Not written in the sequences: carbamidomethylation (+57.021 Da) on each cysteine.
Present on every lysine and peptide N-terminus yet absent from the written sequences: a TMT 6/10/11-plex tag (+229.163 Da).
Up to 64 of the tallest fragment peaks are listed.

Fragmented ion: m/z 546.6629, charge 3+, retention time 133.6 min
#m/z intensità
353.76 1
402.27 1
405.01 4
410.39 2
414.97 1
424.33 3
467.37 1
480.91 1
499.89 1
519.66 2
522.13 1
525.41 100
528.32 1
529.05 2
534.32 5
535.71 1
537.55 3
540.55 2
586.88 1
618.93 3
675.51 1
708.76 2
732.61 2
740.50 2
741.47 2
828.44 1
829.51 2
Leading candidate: KFILM[+15.9949]EINR
Probability correct: 90%
Modified residues: oxidation on M5; Calculated mass: 1636.9740 Da; Precursor mass error: -4.4 ppm; Explained intensity: 4%; Cleavages seen: 2 of 8; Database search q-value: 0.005; Observed mass: 1636.967 Da
Peak identities:
b3++ 424.33
b6++ 618.93

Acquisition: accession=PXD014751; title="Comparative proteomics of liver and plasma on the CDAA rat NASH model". Source species: Rattus norvegicus. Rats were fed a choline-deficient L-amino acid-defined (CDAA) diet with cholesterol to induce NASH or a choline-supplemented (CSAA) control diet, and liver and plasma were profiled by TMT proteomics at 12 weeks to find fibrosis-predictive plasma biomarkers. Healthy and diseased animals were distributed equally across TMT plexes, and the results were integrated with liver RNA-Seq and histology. Conditions of this sample: strain: Han Wistar (RjHan:WI); time: 12 weeks on diet; diet: CDAA and CSAA animals mixed in one TMT plex. The peptides result from digestion with trypsin. Acquired on Orbitrap Fusion Lumos with CID. Fragments were measured at unit resolution, so match them within 0.5 m/z.